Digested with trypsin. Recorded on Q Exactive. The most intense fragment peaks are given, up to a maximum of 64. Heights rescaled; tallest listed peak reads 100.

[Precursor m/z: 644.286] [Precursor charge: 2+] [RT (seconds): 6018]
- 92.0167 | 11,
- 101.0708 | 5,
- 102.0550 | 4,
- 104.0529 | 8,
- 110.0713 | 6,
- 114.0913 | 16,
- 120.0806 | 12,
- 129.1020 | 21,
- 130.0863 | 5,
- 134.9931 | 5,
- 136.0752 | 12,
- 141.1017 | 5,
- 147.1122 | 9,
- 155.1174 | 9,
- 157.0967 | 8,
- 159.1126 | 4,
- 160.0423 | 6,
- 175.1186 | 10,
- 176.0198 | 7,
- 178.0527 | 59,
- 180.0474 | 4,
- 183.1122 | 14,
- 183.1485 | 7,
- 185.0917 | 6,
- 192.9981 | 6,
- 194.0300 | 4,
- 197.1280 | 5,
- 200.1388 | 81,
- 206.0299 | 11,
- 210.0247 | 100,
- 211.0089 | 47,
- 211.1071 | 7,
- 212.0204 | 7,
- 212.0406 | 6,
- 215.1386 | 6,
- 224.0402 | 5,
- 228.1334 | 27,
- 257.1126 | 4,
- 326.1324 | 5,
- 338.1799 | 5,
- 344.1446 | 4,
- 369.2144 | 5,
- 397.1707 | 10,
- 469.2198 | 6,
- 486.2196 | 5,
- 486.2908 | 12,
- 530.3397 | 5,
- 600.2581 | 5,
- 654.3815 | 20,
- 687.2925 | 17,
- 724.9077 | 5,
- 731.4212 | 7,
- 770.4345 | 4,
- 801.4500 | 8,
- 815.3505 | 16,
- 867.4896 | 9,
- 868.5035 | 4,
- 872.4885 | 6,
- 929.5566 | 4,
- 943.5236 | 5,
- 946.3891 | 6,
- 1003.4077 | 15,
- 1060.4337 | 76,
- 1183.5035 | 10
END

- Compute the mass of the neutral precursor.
  With 1.00728 as the proton mass, (m/z − 1.00728) × 2 = 1286.557 Da.

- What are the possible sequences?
  1. NLGGMQSMMYR: very strong

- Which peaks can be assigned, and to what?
  - 175.1186: y1
- 338.1799: y2
- 469.2198: y3
- 600.2581: y4
- 687.2925: y5
- 344.1446: y5++
- 815.3505: y6
- 946.3891: y7
- 1003.4077: y8
- 1060.4337: y9
- 228.1334: b2
- 211.1071: b2-NH3
- 200.1388: a2
- 101.0708: imm. Q
- 104.0529: imm. M
- 136.0752: imm. Y

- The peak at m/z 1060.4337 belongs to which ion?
  m/z 1060.4337 represents y9, namely the last 9 residues (GGMQSMMYR), charge 1+.